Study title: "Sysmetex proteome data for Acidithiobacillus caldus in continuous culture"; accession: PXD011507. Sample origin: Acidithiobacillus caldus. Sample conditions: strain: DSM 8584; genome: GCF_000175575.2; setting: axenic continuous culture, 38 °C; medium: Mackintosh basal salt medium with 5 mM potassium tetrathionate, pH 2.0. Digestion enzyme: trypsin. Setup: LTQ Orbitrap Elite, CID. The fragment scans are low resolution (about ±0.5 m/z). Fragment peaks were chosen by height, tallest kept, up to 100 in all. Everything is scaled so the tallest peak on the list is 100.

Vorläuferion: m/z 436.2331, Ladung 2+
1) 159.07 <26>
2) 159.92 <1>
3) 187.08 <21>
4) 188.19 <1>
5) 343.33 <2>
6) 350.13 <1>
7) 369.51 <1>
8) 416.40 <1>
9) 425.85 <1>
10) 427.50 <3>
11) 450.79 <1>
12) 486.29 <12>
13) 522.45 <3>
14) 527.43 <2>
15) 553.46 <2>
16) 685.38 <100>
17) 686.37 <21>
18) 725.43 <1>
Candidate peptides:
* SVYDFIK - 98%
Modifications: none | Monoisotopic mass: 870.4487 Da | Intensity explained: 88% | From protein: Peroxiredoxin (BAE27_05650, A0A1E7YVH3) | Protein positions: 66-72 | Measured neutral mass: 870.452 Da | Order taken from the database: S1-V2, D4-I6
Peak labels:
522.45 → y4
685.38 → y5
343.33 → y5++
187.08 → b2
725.43 → b6
159.07 → a2
427.50 → precursor-H2O++
686.37 → y5 isotope